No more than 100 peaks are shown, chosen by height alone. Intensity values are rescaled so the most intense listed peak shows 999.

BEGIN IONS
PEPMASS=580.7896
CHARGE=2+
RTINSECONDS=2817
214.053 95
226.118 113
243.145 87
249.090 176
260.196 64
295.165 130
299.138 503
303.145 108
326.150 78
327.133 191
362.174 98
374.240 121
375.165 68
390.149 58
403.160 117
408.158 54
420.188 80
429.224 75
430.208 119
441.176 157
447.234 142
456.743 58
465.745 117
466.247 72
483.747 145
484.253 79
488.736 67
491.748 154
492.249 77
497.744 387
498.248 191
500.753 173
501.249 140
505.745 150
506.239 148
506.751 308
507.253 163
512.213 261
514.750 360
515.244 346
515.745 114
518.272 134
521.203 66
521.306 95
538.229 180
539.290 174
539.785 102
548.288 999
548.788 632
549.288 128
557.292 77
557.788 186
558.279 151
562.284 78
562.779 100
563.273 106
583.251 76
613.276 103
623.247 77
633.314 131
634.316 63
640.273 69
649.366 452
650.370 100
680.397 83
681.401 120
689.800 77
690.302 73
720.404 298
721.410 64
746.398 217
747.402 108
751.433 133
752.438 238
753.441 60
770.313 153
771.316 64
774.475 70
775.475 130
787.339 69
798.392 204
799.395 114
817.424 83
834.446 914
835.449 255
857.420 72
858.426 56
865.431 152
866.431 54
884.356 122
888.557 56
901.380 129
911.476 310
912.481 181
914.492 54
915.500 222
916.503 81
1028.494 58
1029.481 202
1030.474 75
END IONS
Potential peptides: {"YYNAAGFNKL": "firm"}
PTMs: none
Theoretical neutral mass: 1159.5662 Da
Mass error: -1.3 ppm
Bond coverage: 8 of 9
Protein: Cytochrome b-c1 complex subunit 7 (UQCRB, P14927)
Location: 21-30
Organism: Homo sapiens
Neutral mass: 1159.565 Da
Annotated peaks: 260.196 [y2], 374.240 [y3], 521.306 [y4], 649.366 [y6], 720.404 [y7], 834.446 [y8], 327.133 [b2], 441.176 [b3], 512.213 [b4], 583.251 [b5], 640.273 [b6], 787.339 [b7], 901.380 [b8], 1029.481 [b9], 515.244 [b9++], 817.424 [y8-NH3], 623.247 [b6-NH3], 770.313 [b7-NH3], 884.356 [b8-NH3], 506.239 [b9-H2O++], 299.138 [a2], 420.188 [int. YNAA], 447.234 [int. GFNK], 515.745 [b9++ 13C], 650.370 [y6 13C], 721.410 [y7 13C], 771.316 [b7-NH3 13C], 835.449 [y8 13C]
Likely also present: TM[+15.9949]LGKFYHF (2+), giving 249.090 [b2], 303.145 [y2], 362.174 [b3], 613.276 [y4], 798.392 [y6], 857.420 [b7], 911.476 [y7]

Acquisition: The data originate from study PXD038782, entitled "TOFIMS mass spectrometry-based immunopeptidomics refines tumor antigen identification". Sample origin: Homo sapiens. Recorded for this sample: extract: HLA ligand immunoaffinity purification; method: Orbitrap Fusion Lumos DDA. A protease was not used on the sample before the peptides were measured. Acquired with CID fragmentation.